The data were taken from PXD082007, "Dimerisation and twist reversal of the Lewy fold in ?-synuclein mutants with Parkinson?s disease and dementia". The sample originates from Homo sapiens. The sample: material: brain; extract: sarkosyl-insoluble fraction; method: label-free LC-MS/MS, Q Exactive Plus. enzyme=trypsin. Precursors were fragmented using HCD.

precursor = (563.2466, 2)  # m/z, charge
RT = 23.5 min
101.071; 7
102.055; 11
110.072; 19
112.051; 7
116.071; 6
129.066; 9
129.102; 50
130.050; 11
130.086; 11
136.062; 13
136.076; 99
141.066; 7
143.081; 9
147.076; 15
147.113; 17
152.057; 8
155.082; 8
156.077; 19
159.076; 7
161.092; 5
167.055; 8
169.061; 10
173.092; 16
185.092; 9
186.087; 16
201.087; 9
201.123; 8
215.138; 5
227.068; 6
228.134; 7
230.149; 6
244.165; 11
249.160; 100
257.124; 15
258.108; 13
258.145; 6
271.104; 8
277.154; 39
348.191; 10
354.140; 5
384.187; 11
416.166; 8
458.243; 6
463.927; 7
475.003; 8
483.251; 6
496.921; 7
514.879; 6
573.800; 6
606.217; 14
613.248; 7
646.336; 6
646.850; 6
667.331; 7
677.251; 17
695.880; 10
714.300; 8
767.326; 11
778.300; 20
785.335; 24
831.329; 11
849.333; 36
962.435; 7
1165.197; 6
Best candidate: YLATASTM[Oxidation]DH - 99%
Modified residues: oxidation on M8
Precursor mass error: -1.9 ppm
Share of listed intensity explained: 54%
Backbone bonds with an ion: 7 of 9
Taxon: Homo sapiens
Peptide ends: one end was not made by the enzyme
Order not shown by the fragments: S6-M8
Fragment matches: y(1) = 156.077, y(2) = 271.104, y(5) = 606.217, y(6) = 677.251, y(7) = 778.300, y(8) = 849.333, y(9) = 962.435, b(2) = 277.154, b(3) = 348.191, y(3)-CH4SO = 354.140, y(7)-CH4SO = 714.300, y(8)-CH4SO = 785.335, y(8)-H2O = 831.329, y(8)-H2O²⁺ = 416.166, a(2) = 249.160, int(AS-H2O) = 141.066, int(AT-H2O) = 155.082, int(AS) = 159.076, int(AT) = 173.092, H immonium = 110.072, Y immonium = 136.076